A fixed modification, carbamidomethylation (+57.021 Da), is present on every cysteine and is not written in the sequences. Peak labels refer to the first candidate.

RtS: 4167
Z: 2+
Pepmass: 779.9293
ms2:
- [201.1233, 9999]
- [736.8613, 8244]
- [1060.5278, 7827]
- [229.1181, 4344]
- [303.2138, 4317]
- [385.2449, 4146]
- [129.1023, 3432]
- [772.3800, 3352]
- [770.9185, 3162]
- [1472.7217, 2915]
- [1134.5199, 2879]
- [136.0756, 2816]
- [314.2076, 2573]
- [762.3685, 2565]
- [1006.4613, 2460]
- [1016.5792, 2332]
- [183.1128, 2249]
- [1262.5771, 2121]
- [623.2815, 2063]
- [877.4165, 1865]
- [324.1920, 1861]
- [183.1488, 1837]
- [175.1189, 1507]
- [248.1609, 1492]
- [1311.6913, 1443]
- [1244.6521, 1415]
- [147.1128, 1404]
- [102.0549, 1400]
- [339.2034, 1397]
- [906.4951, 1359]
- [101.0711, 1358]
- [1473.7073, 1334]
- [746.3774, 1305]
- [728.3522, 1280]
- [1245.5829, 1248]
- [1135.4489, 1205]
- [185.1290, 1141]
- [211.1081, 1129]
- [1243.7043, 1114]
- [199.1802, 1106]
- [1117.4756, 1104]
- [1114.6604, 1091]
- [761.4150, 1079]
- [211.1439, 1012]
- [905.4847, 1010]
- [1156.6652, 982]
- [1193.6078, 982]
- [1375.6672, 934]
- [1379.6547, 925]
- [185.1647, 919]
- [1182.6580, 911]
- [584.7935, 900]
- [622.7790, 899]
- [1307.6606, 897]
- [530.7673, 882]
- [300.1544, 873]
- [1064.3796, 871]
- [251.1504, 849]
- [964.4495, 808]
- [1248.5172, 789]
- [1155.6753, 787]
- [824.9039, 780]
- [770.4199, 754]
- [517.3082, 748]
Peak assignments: y1 +K = 147.1128, y2 +T = 248.1609, y10 = 1114.6604, y11 +E = 1243.7043, b11 = 1182.6580, b12 +E = 1311.6913, y1-H2O = 129.1023, a1 = 102.0549, parent-H2O++ = 770.9185
First choice: ESVEGLVNRVVETK (prob. 0.50); else SLIAIPSLSRDEEK isolated at M+1 (prob. 0.15); else EVSEGLVNRVVETK (prob. 0.10)

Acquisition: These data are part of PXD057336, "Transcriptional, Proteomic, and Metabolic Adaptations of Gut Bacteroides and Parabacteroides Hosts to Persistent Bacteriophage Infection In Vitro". The protease here was trypsin. Recorded with HCD fragmentation (instrument: Orbitrap Exploris 480).